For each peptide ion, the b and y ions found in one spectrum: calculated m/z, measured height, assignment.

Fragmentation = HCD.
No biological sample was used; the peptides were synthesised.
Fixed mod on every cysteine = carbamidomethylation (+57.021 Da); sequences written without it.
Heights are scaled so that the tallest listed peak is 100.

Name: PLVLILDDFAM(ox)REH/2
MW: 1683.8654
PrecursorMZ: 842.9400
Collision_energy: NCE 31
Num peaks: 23
156.08 23 y1
211.14 82 b2
310.21 100 b3
423.30 73 b4
441.22 6 y3
536.38 32 b5
575.25 4 y9++
588.26 6 y4
631.80 4 y10++
649.46 5 b6
659.29 8 y5
688.34 11 y11++
737.87 11 y12++
764.49 4 b7
806.36 14 y6
879.52 4 b8
921.39 14 y7
1036.42 28 y8
1149.50 42 y9
1262.58 26 y10
1375.67 18 y11
1474.74 5 y12
1529.80 3 b13

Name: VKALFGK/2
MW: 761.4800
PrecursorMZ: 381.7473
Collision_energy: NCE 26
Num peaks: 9
147.11 15 y1
204.13 13 y2
228.17 13 b2
268.17 5 y5++
332.21 37 y6++
351.20 14 y3
464.29 9 y4
535.32 100 y5
663.42 28 y6

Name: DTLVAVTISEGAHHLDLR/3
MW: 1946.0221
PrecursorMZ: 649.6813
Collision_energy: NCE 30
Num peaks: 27
175.12 12 y1
217.08 20 b2
288.20 63 y2
330.17 35 b3
403.23 5 y3
429.23 18 b4
431.24 2 y7++
459.75 4 y8++
500.27 14 b5
516.31 7 y4
524.27 4 y9++
567.79 17 y10++
599.34 3 b6
624.33 17 y11++
653.37 9 y5
674.85 51 y12++
724.39 40 y13++
759.90 100 y14++
790.43 11 y6
809.44 39 y15++
830.42 2 b16++
861.47 6 y7
865.98 13 y16++
918.49 11 y8
1047.53 4 y9
1134.57 14 y10
1348.70 4 y12

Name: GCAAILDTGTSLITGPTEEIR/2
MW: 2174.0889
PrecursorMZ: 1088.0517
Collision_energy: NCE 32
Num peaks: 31
175.12 17 y1
218.06 19 b2
288.20 22 y2
289.10 79 b3
360.13 100 b4
417.25 12 y3
473.22 50 b5
546.29 4 y4
586.30 11 b6
647.34 1 y5
701.33 3 b7
744.39 18 y6
795.40 1 y15++
801.41 49 y7
902.46 64 y8
960.45 2 b10
1015.54 31 y9
1047.48 1 b11
1128.63 15 y10
1160.56 1 b12
1215.66 21 y11
1273.65 1 b13
1316.71 12 y12
1373.73 31 y13
1474.77 28 y14
1528.77 1 b16
1589.80 35 y15
1702.89 30 y16
1815.97 6 y17
1887.01 1 y18
1958.04 1 y19

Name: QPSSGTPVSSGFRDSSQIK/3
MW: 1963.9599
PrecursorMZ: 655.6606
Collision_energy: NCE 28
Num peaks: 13
147.11 10 y1
260.20 3 y2
562.32 3 y5
606.30 14 y11++
655.84 55 y12++
704.36 100 y13++
754.89 12 y14++
783.40 28 y15++
826.92 10 y16++
853.39 3 b17++
870.43 24 y17++
918.96 3 y18++
1211.60 3 y11

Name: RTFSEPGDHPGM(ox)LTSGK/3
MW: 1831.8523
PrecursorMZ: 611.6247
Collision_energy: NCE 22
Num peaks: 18
147.11 3 y1
204.13 3 y2
291.17 3 y3
392.21 3 y4
403.71 24 y8++
472.24 21 y9++
514.23 58 b9++
562.76 3 b10++
606.79 100 y12++
621.30 45 b5
709.35 3 y7
721.33 2 b13++
771.85 5 b14++
806.41 30 y8
815.37 4 b15++
838.88 3 y16++
843.88 5 b16++
890.40 13 b8

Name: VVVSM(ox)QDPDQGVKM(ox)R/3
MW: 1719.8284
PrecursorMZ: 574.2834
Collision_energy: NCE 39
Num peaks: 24
175.12 22 y1
199.14 100 b2
298.21 6 b3
303.67 2 y5++
322.15 11 y2
367.70 11 y6++
425.22 5 y7++
450.25 16 y3
473.74 67 y8++
531.26 11 y9++
549.32 6 y4
595.29 9 y10++
606.34 20 y5
660.34 5 b6
668.80 3 y11++
700.35 2 b13++
712.32 8 y12++
734.40 20 y6
761.85 2 y13++
849.42 8 y7
946.48 54 y8
1061.50 11 y9
1172.53 2 b11
1189.56 4 y10